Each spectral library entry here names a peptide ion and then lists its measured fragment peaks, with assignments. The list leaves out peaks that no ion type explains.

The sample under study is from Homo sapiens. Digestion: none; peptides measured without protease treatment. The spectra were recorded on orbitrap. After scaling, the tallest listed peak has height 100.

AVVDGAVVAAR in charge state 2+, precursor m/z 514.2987
(72.081 66) [immonium V]  (88.040 3) [immonium D]  (112.088 4) [immonium R-NH3]  (143.118 72) [a_2]  (171.113 61) [b_2]  (175.120 22) [y_1]  (187.108 11) [internal-VD-CO]  (215.104 11) [internal-VD]  (244.094 5) [internal-DGA]  (246.157 3) [y_2]
(270.183 4) [b_3]  (272.125 6) [internal-VDG]  (300.168 2) [y_3-NH3]  (317.193 9) [y_3]  (343.161 9) [internal-VDGA]  (416.264 20) [y_4]  (586.367 9) [y_6]  (594.323 4) [b_7-H2O]  (643.390 73) [y_7]  (758.417 100) [y_8]
(839.481 3) [y_9-H2O]  (857.485 83) [y_9]
Match probability: 99%

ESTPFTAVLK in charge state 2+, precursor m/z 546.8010
(84.045 7) [immonium E-H2O]  (84.081 2) [immonium K-NH3]  (86.097 4) [immonium L/I]  (102.056 4) [a_1]  (120.081 2) [immonium F]  (129.103 5) [y_1-H2O]  (130.086 4) [y_1-NH3]  (147.113 8) [y_1]  (171.113 2) [internal-AV]  (189.087 3) [a_2]
(199.072 10) [b_2-H2O]  (217.082 2) [b_2]  (217.134 7) [internal-PF-CO]  (245.129 3) [internal-PF]  (260.197 6) [y_2]  (272.160 2) [internal-TAV]  (300.119 6) [b_3-H2O]  (328.166 4) [internal-TPF-H2O]  (346.177 4) [internal-TPF]  (359.264 4) [y_3]
(379.234 3) [y_7-H2O^2+]  (417.213 9) [internal-PFTA]  (430.302 4) [y_4]  (516.284 9) [internal-PFTAV]  (531.351 17) [y_5]  (629.371 4) [internal-PFTAVL]  (678.418 21) [y_6]  (757.458 1) [y_7-H2O]  (775.472 100) [y_7]  (858.507 12) [y_8-H2O]
(963.554 1) [y_9]
Match probability: 99%

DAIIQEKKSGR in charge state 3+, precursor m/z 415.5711
(86.097 67) [immonium L/I]  (88.040 8) [a_1]  (101.072 7) [immonium Q]  (102.056 6) [immonium E]  (112.087 4) [immonium R-NH3]  (158.093 3) [y_1-NH3]  (159.077 44) [a_2]  (175.120 24) [y_1]  (187.071 12) [b_2]  (199.181 10) [internal-II-CO]
(227.176 3) [internal-II]  (242.151 4) [internal-IQ]  (288.185 2) [y_5^2+]  (319.172 9) [y_3]  (343.701 3) [y_6-H2O^2+]  (409.571 18) [precursor-H2O^3+]  (447.266 8) [y_4]  (575.362 8) [y_5]  (687.376 2) [y_6-NH3]  (704.409 21) [y_6]
(832.464 39) [y_7]  (945.548 100) [y_8]  (1058.632 60) [y_9]
Match probability: 99%

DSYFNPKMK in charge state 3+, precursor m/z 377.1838
(84.082 16) [immonium K-NH3]  (88.040 40) [a_1]  (104.053 4) [immonium M]  (120.081 78) [immonium F]  (129.103 22) [y_1-H2O]  (130.087 9) [y_1-NH3]  (136.076 100) [immonium Y]  (147.113 12) [y_1]  (175.072 58) [a_2]  (185.056 2) [b_2-H2O]
(203.067 11) [b_2]  (223.108 31) [internal-SY-CO]  (226.155 26) [internal-PK]  (233.092 4) [internal-SY-H2O]  (234.124 5) [internal-FN-CO]  (251.101 7) [internal-SY]  (252.154 5) [y_4^2+]  (260.145 6) [y_2-H2O]  (262.119 19) [internal-FN]  (278.153 20) [y_2]
(283.145 40) [internal-YF-CO]  (300.663 2) [y_5-NH3^2+]  (311.140 8) [internal-YF]  (340.197 5) [internal-NPK]  (357.198 8) [internal-PKM]  (371.178 4) [precursor-H2O^3+]  (371.509 9) [precursor-NH3^3+]  (374.196 4) [y_6-NH3^2+]  (406.247 10) [y_3]  (471.237 7) [internal-NPKM]
(485.291 6) [y_4-H2O]  (503.302 92) [y_4]  (600.316 13) [y_5-NH3]  (617.346 38) [y_5]  (747.391 2) [y_6-NH3]  (764.411 55) [y_6]  (927.472 11) [y_7]
Match probability: 99%